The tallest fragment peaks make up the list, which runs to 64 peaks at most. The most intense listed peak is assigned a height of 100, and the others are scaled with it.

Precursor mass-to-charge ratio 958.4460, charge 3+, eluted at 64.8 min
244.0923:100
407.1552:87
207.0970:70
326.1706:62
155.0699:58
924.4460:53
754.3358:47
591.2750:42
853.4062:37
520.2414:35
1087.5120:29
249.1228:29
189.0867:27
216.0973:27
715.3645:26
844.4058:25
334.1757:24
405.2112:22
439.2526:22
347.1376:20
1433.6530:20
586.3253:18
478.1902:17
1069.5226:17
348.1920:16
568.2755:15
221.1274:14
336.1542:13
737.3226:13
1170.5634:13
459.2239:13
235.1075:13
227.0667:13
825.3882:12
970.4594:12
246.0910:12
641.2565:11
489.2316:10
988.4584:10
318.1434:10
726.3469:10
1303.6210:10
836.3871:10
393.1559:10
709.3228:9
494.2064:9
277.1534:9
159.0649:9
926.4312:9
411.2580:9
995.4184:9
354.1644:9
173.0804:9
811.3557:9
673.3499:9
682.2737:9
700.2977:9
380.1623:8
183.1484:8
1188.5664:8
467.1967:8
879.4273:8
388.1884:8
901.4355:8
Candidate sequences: {"DQYIAYVAYPLDLFEEGSVTNMFTS": "good, 90%"}
Modifications: none
Theoretical neutral mass: 2872.3153 Da
Precursor mass error: +0.3 ppm
Backbone bonds with an ion: 11 of 24
Neutral mass: 2872.316 Da
Termini: one end was not made by the enzyme
Stretches of unproven order: D1-Q2, P10-V19, T20-M22, T24-S25
Labelled peaks: {"189.09": "y2-H2O", "207.10": "y2", "216.10": "a2", "221.13": "internal FT-CO", "227.07": "b2-NH3", "235.11": "internal AY", "244.09": "b2", "246.09": "internal NM", "249.12": "internal FT", "277.15": "internal YI", "326.17": "internal PLD", "334.18": "internal AYV", "336.15": "y3-H2O", "347.14": "internal TNM", "348.19": "internal YIA", "354.16": "y3", "380.16": "internal MFT", "393.16": "internal NMF", "405.21": "internal QYI", "407.16": "b3", "439.25": "internal PLDL", "467.20": "y4-H2O", "489.23": "internal YPLD", "494.21": "internal TNMF", "520.24": "b4", "586.33": "internal PLDLF", "591.28": "b5", "700.30": "y6", "715.36": "internal PLDLFE", "726.35": "a6", "737.32": "b6-NH3", "754.34": "b6", "836.39": "b7-NH3", "853.41": "b7", "924.45": "b8", "1087.51": "b9"}

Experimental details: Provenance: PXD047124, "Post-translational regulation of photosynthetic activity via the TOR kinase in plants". The sample is from Nicotiana benthamiana. Conditions of this sample: material: leaf; treatment: AZD-8055 (TOR inhibitor); dose: 10 µM. Cleaved with trypsin. Fragmentation by HCD; spectra measured on Q Exactive.